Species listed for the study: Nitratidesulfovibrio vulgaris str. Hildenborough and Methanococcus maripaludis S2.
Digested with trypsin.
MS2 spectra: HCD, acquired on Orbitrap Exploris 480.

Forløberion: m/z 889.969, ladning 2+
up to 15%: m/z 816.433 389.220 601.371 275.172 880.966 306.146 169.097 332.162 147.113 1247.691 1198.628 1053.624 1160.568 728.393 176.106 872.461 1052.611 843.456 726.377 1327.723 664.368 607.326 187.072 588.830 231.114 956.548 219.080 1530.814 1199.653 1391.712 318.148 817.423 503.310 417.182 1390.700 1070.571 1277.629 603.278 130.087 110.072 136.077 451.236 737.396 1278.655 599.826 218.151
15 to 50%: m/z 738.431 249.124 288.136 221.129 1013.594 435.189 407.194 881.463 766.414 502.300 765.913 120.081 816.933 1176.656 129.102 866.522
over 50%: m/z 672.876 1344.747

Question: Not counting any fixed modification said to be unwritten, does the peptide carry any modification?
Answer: No, none.

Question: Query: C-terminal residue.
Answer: Lysine [K].

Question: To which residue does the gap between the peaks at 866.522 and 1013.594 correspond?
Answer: Gap 147.072: phenylalanine (F), residue mass 147.068.

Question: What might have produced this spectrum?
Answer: FTGEPAYFKHVLNGAK (prob. 99%)

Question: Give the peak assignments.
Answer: 110.072 -> imm. H; 120.081 -> imm. F; 129.102 -> y1-H2O; 130.087 -> y1-NH3; 136.077 -> imm. Y; 147.113 -> y1; 169.097 -> int PA; 187.072 -> int GE; 218.151 -> y2; 221.129 -> a2; 231.114 -> b2-H2O; 249.124 -> b2; 275.172 -> y3; 288.136 -> b3-H2O; 306.146 -> b3; 332.162 -> int PAY; 389.220 -> y4; 407.194 -> a4; 417.182 -> b4-H2O; 435.189 -> b4; 502.300 -> y5; 588.830 -> y10²⁺; 601.371 -> y6; 603.278 -> b6; 607.326 -> int PAYFK; 664.368 -> y12-NH3²⁺; 672.876 -> y12²⁺; 728.393 -> y13-H2O²⁺; 737.396 -> y13²⁺; 738.431 -> y7; 765.913 -> y14²⁺; 766.414 -> y14²⁺ 13C; 816.433 -> y15²⁺; 816.933 -> y15²⁺ 13C; 866.522 -> y8; 880.966 -> parent-H2O²⁺; 881.463 -> parent-NH3²⁺; 1013.594 -> y9; 1160.568 -> b10-H2O; 1176.656 -> y10; 1247.691 -> y11; 1277.629 -> b11; 1327.723 -> y12-NH3; 1344.747 -> y12; 1530.814 -> y14